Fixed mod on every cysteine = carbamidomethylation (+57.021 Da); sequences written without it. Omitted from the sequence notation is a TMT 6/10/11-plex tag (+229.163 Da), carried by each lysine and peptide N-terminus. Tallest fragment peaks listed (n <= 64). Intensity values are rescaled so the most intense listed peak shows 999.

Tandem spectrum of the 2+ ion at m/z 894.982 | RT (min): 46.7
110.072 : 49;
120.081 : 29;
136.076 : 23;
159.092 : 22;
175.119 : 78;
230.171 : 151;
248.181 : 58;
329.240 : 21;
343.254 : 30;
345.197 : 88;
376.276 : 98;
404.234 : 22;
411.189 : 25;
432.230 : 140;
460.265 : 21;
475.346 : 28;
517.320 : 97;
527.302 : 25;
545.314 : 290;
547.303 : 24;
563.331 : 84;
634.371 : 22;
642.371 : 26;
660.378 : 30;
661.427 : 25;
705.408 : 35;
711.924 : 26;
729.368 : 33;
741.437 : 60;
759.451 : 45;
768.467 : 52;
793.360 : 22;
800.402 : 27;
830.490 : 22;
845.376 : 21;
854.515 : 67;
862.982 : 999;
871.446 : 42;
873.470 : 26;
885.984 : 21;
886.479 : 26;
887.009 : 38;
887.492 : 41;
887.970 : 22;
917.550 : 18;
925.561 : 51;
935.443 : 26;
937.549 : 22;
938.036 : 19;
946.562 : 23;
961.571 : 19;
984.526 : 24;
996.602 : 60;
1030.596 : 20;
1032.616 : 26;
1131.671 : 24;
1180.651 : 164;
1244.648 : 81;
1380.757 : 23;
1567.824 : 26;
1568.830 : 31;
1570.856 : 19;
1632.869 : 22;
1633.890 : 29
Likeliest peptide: DSLPVIAAPSM[Oxidation]WTR
Match probability: 75%
Not ruled out: DSLPVIAAPSMW[Oxidation]TR [15%]; DSLPVIAAP[Oxidation]SMWTR [10%]
Localization is not certain.
Protein match: Golgi resident protein GCP60 (Acbd3, Q7TNY6)
Location: 361-374
Protein's organism: Rattus norvegicus
Observed mass: 1787.949 Da
Ion assignments (best match): 159.092 -> Imm-W; 175.119 -> y1; 230.171 -> tag ion; 345.197 -> b1; 404.234 -> a2; 432.230 -> b2; 517.320 -> a3; 527.302 -> b3-H2O; 545.314 -> b3; 642.371 -> b4; 729.368 -> y6-CH4SO; 741.437 -> b5; 793.360 -> y6; 800.402 -> y7-CH4SO; 854.515 -> b6; 862.982 -> prec-CH4SO^2+; 871.446 -> y8-CH4SO; 885.984 -> prec-H2O^2+; 886.479 -> prec-H2O^2+ iso1; 925.561 -> b7; 935.443 -> y8; 984.526 -> y9-CH4SO; 996.602 -> b8; 1180.651 -> y11-CH4SO; 1244.648 -> y11; 1380.757 -> y13-CH4SO

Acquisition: The origin of the sample is Rattus norvegicus. Proteins were subjected to digestion with trypsin. How were the spectra acquired? On Q Exactive HF, using HCD.